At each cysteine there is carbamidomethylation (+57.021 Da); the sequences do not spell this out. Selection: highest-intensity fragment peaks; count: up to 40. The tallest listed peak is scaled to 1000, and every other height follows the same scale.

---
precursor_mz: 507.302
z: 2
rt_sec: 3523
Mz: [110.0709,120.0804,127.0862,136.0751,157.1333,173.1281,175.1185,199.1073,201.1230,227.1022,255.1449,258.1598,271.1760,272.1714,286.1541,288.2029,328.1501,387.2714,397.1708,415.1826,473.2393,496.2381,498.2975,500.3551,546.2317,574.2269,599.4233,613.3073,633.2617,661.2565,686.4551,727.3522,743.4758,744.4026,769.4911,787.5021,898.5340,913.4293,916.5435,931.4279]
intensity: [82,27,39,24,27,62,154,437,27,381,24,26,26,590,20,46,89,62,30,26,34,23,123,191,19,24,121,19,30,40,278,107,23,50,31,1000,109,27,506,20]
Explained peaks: y1 +R at 175.1185; y2 +L at 288.2029; y3 +V at 387.2714; y4 +L at 500.3551; y5 +V at 599.4233; y6 +S at 686.4551; y7 +T at 787.5021; y8 +E at 916.5435; b2 +PE at 227.1022; b3 +T at 328.1501; b4 +S at 415.1826; y2-NH3 at 271.1760; y7-H2O at 769.4911; y8-H2O at 898.5340; b4-H2O at 397.1708; b5-H2O at 496.2381; a2 at 199.1073; prec-H2O++ at 498.2975
Ranked matches:
1. PETSVLVLR | 99%
Mods: none
Elemental formula: C45H80N12O14
Explained intensity: 73%
Protein match: Neutral alpha-glucosidase AB (GANAB, Q14697)
Position in protein: 921-929
Neutral mass: 1012.589 Da
Order not fixed by the main ion series: none

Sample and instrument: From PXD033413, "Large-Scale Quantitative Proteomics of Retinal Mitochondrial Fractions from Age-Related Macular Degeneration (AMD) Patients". Taxonomy: Homo sapiens. Sample conditions: material: retinal pigment epithelium, organelle-enriched fraction; clinical group: early AMD (Minnesota Grading System stage 2). Cleavage enzyme: trypsin. Measurements were performed with Orbitrap Fusion Lumos as the instrument.